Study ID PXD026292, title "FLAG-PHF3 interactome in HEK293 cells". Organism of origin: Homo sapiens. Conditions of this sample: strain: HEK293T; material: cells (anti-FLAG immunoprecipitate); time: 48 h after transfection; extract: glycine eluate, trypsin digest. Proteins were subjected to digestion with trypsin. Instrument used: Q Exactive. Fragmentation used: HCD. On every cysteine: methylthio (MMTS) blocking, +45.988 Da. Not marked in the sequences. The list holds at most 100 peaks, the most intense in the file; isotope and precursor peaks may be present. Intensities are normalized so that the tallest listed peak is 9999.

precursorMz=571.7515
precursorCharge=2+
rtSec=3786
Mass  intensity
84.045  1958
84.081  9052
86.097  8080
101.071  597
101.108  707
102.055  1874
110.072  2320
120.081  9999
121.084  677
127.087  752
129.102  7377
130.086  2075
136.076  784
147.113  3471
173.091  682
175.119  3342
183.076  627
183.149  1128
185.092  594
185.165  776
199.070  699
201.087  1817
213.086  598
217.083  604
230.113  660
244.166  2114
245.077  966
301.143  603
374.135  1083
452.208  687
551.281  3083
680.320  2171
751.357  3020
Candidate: EDFAEVCKR - 99%
Modifications: only the fixed ones | Error: -1.0 ppm | Intensity explained: 52% | Bonds covered: 6 of 8 | Measured neutral mass: 1141.488 Da
Annotation: imm(E-H2O) 84.045, imm(K-NH3) 84.081, imm(K) 101.108, a1 102.055, imm(F) 120.081, imm(F) 13C 121.084, y1 175.119, a2 217.083, b2 245.077, b3-H2O 374.135, y3 452.208, y4 551.281, y5 680.320, y6 751.357